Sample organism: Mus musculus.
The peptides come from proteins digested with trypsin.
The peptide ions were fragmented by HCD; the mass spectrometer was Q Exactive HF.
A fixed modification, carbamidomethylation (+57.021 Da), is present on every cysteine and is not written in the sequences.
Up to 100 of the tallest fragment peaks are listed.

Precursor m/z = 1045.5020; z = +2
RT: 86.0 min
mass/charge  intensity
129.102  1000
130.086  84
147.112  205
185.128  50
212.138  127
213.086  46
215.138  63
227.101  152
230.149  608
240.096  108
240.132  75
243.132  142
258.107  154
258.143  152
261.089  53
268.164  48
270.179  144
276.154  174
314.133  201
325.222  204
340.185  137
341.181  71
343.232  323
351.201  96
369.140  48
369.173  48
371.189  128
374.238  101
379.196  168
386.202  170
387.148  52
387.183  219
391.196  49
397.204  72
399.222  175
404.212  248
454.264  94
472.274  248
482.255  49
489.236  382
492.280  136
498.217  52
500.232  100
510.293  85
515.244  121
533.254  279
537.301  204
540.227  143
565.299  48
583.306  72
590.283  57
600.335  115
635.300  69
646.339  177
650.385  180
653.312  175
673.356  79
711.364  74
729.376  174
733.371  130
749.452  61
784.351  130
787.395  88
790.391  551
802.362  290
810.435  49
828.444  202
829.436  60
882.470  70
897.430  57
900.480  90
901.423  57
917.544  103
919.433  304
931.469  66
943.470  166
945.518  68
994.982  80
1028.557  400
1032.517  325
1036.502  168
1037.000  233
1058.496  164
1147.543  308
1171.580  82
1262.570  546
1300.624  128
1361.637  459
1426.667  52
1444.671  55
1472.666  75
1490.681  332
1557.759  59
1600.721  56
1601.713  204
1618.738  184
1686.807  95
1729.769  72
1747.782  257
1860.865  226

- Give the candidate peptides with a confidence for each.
  TKLEQQ[Deamidated]VDDLEGSLEQEK, confident

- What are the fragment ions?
  m/z 129.102: y1-H2O
m/z 230.149: b2
m/z 790.391: y7
m/z 1262.570: y11
m/z 1361.637: y12
m/z 1490.681: y13
m/z 1032.517: y9
m/z 343.232: b3
m/z 1147.543: y10
m/z 919.433: y8
m/z 533.254: y4
m/z 1747.782: y15
m/z 404.212: y3
m/z 472.274: b4
m/z 1037.000: prec-NH3++
m/z 1860.865: y16
m/z 387.183: y3-NH3
m/z 147.112: y1
m/z 1601.713: y14-NH3
m/z 325.222: b3-H2O
m/z 828.444: b7
m/z 1618.738: y14
m/z 646.339: y5
m/z 729.376: b6
m/z 276.154: y2
m/z 386.202: y3-H2O
m/z 1036.502: prec-H2O++
m/z 943.470: b8
m/z 1058.496: b9
m/z 258.107: int EQ
m/z 258.143: y2-H2O
m/z 243.132: int LE
m/z 733.371: y6
m/z 371.189: int LEQ
m/z 1300.624: b11
m/z 212.138: b2-H2O
m/z 515.244: y4-H2O
m/z 600.335: b5
m/z 240.096: int EQ-H2O
m/z 500.232: int LEQQ[Deamidated]
m/z 1686.807: b15
m/z 454.264: b4-H2O
m/z 130.086: y1-NH3
m/z 1171.580: b10
m/z 994.982: y17++
m/z 1472.666: y13-H2O
m/z 711.364: b6-H2O
m/z 583.306: b5-NH3
m/z 1729.769: y15-H2O
m/z 215.138: int LE-CO
m/z 1557.759: b14
m/z 901.423: y8-H2O
m/z 1600.721: y14-H2O
m/z 1444.671: b13
m/z 387.148: int EQQ[Deamidated]
m/z 1426.667: b13-H2O
m/z 810.435: b7-H2O
m/z 369.140: int EQQ[Deamidated]-H2O

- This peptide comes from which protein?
  Myosin-4 (Myh4, Q5SX39), residues 1029 to 1046; it is shared, with other genes numbering 1.

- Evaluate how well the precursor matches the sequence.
  theoretical_mz=1045.5104; error=-8.0 ppm.